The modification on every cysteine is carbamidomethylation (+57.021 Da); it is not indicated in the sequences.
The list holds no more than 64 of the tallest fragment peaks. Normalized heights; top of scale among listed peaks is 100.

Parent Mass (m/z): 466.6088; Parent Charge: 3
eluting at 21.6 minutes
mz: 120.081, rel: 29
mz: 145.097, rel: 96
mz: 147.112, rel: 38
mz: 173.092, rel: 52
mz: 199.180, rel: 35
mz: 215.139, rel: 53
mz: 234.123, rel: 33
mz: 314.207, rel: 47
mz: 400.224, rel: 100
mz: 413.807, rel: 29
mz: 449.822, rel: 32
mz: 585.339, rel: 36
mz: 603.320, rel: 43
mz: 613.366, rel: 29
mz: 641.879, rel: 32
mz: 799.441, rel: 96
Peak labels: a2 145.097, y1 147.112, b2 173.092, internal TL 215.139, internal TLV 314.207, y7(2+) 400.224, y5 603.320, y11(2+) 613.366, y7 799.441
Interpretation: TATLVIPVGENRK - low; TATLVLPVGENRK - low
The sequence fits with Ile and with Leu.
Neutral mass: 1396.805 Da

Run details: Experimental condition: material: biological traces on historical clothing; extract: SDS-PAGE single band, trypsin digest. The digestion used trypsin. The instrument was Orbitrap Astral.